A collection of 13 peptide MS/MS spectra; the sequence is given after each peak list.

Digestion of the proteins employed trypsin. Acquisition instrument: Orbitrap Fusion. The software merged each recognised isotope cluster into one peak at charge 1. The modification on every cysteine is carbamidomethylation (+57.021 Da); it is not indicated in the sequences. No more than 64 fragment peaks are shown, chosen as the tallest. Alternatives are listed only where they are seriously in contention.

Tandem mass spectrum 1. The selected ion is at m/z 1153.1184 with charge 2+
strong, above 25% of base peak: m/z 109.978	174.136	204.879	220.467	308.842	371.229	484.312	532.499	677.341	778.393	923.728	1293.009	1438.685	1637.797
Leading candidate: LLSGLLAAQPFDSTLTGDASLSK
Chance of being right: 90%
Lower-ranked matches: none in contention
Modified residues: none; Molecular formula: C102H169N25O35; Error: +0.4 ppm; Matched intensity: 49%; Bonds covered: 6 of 22; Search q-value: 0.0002
Peak annotations: y7 at 677.341, y8 at 778.393, y14 at 1438.685, y16 at 1637.797, b4 at 371.229, b5 at 484.312

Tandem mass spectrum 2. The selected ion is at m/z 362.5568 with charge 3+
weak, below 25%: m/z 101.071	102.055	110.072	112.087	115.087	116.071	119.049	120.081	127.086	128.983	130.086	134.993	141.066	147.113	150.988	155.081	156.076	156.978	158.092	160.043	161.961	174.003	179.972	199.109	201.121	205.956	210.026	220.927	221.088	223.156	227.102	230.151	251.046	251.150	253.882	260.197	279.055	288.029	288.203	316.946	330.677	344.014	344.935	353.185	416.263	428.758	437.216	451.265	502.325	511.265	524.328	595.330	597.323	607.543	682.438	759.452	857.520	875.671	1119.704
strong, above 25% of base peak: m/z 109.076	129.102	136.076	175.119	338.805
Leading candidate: TKPEKIEIK
Chance of being right: 90%
Lower-ranked matches: none in contention
Modified residues: none; Molecular formula: C49H88N12O15; Error: -0.6 ppm; Matched intensity: 29%; Bonds covered: 5 of 8; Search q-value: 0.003
Peak annotations: y1 at 147.113, y2 at 260.197, y4 at 502.325, y6 at 759.452, y7(2+) at 428.758, b2 at 230.151, y1-H2O at 129.102, y1-NH3 at 130.086, imm(E) at 102.055

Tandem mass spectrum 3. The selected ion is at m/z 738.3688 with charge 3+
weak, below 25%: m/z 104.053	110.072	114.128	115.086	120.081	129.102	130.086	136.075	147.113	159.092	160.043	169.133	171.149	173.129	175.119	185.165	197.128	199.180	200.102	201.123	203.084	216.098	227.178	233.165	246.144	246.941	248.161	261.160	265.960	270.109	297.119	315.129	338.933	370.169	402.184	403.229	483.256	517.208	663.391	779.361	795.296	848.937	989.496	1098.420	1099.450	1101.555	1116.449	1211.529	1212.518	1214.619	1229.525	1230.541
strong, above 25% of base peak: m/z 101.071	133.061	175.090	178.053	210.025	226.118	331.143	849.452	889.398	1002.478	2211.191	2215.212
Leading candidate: MAQADPQSGILVLGHTDSTGSK
Chance of being right: 90%
Lower-ranked matches: none in contention
Modified residues: none; Molecular formula: C92H153N27O34S; Error: +2.3 ppm; Matched intensity: 30%; Bonds covered: 9 of 21; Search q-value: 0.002
Peak annotations: y1 at 147.113, y9 at 889.398, y10 at 1002.478, y11 at 1101.555, y12 at 1214.619, y17(2+) at 848.937, b2 at 203.084, b3 at 331.143, b4 at 402.184, b5 at 517.208, y1-H2O at 129.102, y1-NH3 at 130.086, a2 at 175.090, int. QAD at 315.129, int. PQSG at 370.169, int. PQSGI at 483.256, imm(Q) at 101.071, imm(M) at 104.053, imm(H) at 110.072

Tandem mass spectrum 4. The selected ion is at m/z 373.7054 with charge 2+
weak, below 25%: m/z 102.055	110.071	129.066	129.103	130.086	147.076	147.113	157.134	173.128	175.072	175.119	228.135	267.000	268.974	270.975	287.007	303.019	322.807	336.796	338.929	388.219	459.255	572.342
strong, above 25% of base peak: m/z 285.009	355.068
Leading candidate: SSLAPGSK
Chance of being right: 90%
Lower-ranked matches: none in contention
Modified residues: none; Molecular formula: C31H55N9O12; Error: -1.0 ppm; Matched intensity: 12%; Bonds covered: 4 of 7; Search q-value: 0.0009
Peak annotations: y1 at 147.113, y4 at 388.219, y5 at 459.255, y6 at 572.342, b2 at 175.072, y1-H2O at 129.103, y1-NH3 at 130.086, a2 at 147.076

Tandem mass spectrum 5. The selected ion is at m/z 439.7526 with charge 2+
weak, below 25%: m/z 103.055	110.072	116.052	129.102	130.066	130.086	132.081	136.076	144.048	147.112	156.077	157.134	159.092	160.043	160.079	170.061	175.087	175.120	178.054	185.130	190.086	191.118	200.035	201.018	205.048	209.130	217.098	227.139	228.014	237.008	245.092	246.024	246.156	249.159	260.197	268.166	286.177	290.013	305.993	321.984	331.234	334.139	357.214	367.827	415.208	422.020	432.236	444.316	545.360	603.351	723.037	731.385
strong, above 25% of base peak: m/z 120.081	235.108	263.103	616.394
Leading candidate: DFATLAIK
Chance of being right: 99%
Lower-ranked matches: none in contention
Modified residues: none; Molecular formula: C41H67N9O12; Error: -0.3 ppm; Matched intensity: 65%; Bonds covered: 6 of 7; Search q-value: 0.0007
Peak annotations: y1 at 147.112, y2 at 260.197, y3 at 331.234, y4 at 444.316, y5 at 545.360, y6 at 616.394, b2 at 263.103, b3 at 334.139, y1-H2O at 129.102, y1-NH3 at 130.086, b2-H2O at 245.092, a2 at 235.108, int. LA-CO at 157.134, int. LA at 185.130, int. ATL-H2O at 268.166, int. ATL at 286.177, int. ATLA at 357.214, imm(F) at 120.081

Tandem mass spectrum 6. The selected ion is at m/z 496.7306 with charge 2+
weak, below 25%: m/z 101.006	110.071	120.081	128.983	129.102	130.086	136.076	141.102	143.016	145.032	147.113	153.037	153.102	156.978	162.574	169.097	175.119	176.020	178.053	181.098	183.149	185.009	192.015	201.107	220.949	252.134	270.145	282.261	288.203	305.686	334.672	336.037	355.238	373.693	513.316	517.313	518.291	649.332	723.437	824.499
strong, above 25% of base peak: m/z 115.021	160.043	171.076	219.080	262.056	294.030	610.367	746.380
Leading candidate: DMPMTELR
Chance of being right: 98%
Lower-ranked matches: none in contention
Modified residues: none; Molecular formula: C40H69N11O14S2; Error: -0.0 ppm; Matched intensity: 16%; Bonds covered: 5 of 7; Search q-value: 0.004
Peak annotations: y1 at 175.119, y2 at 288.203, y4 at 518.291, y5 at 649.332, y6 at 746.380, y6(2+) at 373.693, a2 at 219.080

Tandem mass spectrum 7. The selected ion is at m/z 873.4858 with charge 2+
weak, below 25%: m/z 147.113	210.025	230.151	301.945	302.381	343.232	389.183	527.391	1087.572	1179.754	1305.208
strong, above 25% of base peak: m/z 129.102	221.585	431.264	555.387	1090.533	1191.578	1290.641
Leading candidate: KTLLVTSGSEAVENAVK
Chance of being right: 90%
Lower-ranked matches: none in contention
Modified residues: none; Molecular formula: C75H132N20O27; Error: -0.0 ppm; Matched intensity: 69%; Bonds covered: 7 of 16; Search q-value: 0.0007
Peak annotations: y1 at 147.113, y4 at 431.264, y11 at 1090.533, y12 at 1191.578, y13 at 1290.641, b2 at 230.151, b3 at 343.232, b5 at 555.387, y1-H2O at 129.102, a5 at 527.391

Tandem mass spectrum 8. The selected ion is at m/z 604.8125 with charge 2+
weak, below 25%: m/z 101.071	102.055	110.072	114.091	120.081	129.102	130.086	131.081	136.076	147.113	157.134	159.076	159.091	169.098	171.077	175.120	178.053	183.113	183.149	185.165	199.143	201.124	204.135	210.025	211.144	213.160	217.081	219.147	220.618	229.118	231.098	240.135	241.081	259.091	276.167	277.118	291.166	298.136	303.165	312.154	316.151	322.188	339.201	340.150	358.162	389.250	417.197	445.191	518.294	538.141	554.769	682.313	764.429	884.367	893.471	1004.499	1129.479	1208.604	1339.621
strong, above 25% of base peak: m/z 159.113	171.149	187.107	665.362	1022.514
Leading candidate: SVEEVFELTR
Chance of being right: 99%
Lower-ranked matches: none in contention
Modified residues: none; Molecular formula: C53H85N13O19; Error: +1.6 ppm; Matched intensity: 61%; Bonds covered: 8 of 9; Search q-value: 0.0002
Peak annotations: y1 at 175.120, y2 at 276.167, y3 at 389.250, y4 at 518.294, y5 at 665.362, y6 at 764.429, y7 at 893.471, y8 at 1022.514, b2 at 187.107, b3 at 316.151, b4 at 445.191, y8-H2O at 1004.499, b2-H2O at 169.098, b3-H2O at 298.136, a2 at 159.113, a4 at 417.197, int. VE-CO at 201.124, int. VE at 229.118, int. EE-CO at 231.098, int. EE-H2O at 241.081, int. EE at 259.091, int. FE at 277.118, int. VEE-H2O at 340.150, int. VEE at 358.162, imm(E) at 102.055, imm(F) at 120.081

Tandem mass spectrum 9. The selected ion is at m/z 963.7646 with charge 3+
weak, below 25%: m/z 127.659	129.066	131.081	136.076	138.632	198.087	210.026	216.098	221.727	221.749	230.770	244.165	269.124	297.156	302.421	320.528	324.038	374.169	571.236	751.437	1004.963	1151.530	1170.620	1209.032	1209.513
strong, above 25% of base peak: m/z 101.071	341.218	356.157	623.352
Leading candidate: ASQSVDYDGDSYMNWYQQKPGQPPK
Chance of being right: 90%
Lower-ranked matches: none in contention
Modified residues: none; Molecular formula: C127H181N33O43S; Error: +0.3 ppm; Matched intensity: 77%; Bonds covered: 8 of 24; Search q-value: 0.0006
Peak annotations: y2 at 244.165, y3 at 341.218, y6 at 623.352, y7 at 751.437, y10 at 1170.620, y19(2+) at 1151.530, y20(2+) at 1209.032, b4 at 374.169, b3-H2O at 269.124, b4-H2O at 356.157, b6-NH3 at 571.236, a2 at 131.081, int. SQ-H2O at 198.087, int. SQ at 216.098, imm(Q) at 101.071, imm(Y) at 136.076

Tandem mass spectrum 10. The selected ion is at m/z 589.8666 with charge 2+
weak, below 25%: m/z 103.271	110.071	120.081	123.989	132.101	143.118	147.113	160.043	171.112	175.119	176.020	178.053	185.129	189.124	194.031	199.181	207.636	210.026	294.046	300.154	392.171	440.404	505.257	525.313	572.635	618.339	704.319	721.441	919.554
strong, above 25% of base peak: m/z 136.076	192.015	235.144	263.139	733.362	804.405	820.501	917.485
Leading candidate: RTPGLPVVVAGI
Chance of being right: 90%
Lower-ranked matches: none in contention
Modified residues: none; Molecular formula: C54H95N15O14; Error: +0.3 ppm; Matched intensity: 12%; Bonds covered: 6 of 11; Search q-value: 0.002
Peak annotations: y1 at 132.101, y2 at 189.124, b5 at 525.313, b7 at 721.441, b8 at 820.501, b9 at 919.554, y2-H2O at 171.112

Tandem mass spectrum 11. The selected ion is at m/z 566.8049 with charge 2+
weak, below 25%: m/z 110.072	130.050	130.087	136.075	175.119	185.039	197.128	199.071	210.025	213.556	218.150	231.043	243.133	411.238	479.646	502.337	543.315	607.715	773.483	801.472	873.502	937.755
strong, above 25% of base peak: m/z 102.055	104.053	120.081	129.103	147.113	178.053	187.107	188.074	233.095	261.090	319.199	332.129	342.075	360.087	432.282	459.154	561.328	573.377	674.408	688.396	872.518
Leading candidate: MEALDALLTR
Chance of being right: 99%
Lower-ranked matches: none in contention
Modified residues: none; Molecular formula: C48H85N13O16S; Error: -0.5 ppm; Matched intensity: 37%; Bonds covered: 6 of 9; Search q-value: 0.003
Peak annotations: y1 at 175.119, y4 at 502.337, y5 at 573.377, y6 at 688.396, y7 at 801.472, y8 at 872.518, b2 at 261.090, b3 at 332.129, a2 at 233.095, imm(E) at 102.055, imm(M) at 104.053

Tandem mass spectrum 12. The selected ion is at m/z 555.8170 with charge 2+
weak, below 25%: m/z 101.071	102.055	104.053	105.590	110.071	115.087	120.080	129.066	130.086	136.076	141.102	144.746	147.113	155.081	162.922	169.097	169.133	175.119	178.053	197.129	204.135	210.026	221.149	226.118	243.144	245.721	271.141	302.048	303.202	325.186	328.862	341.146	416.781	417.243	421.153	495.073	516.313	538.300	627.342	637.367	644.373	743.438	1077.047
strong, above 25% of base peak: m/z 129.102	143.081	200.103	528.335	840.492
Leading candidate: AAGAPVQVNVGK
Chance of being right: 99%
Lower-ranked matches: none in contention
Modified residues: none; Molecular formula: C48H83N15O15; Error: +0.1 ppm; Matched intensity: 68%; Bonds covered: 10 of 11; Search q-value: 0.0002
Peak annotations: y1 at 147.113, y2 at 204.135, y3 at 303.202, y4 at 417.243, y5 at 516.313, y6 at 644.373, y7 at 743.438, y8 at 840.492, b2 at 143.081, b3 at 200.103, b4 at 271.141, y1-H2O at 129.102, y1-NH3 at 130.086, y6-NH3 at 627.342, a2 at 115.087, a4 at 243.144, int. AG at 129.066, int. AP-CO at 141.102, int. AP at 169.097, int. PV-CO at 169.133, int. PV at 197.129, int. GAP at 226.118, int. PVQ at 325.186, int. PVQVN at 538.300, int. PVQVNV at 637.367, imm(Q) at 101.071

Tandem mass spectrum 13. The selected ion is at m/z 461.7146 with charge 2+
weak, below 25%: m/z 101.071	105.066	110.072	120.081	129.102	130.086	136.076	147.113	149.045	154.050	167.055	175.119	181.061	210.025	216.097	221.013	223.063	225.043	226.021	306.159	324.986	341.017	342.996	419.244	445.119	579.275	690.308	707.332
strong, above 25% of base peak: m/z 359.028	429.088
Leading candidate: SQQCLMR
Chance of being right: 90%
Lower-ranked matches: none in contention
Modified residues: only the fixed ones; Molecular formula: C35H63N13O12S2; Error: -1.5 ppm; Matched intensity: 8%; Bonds covered: 5 of 6; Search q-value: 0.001
Peak annotations: y1 at 175.119, y2 at 306.159, y3 at 419.244, y4 at 579.275, y5 at 707.332, b2 at 216.097, y5-NH3 at 690.308, imm(Q) at 101.071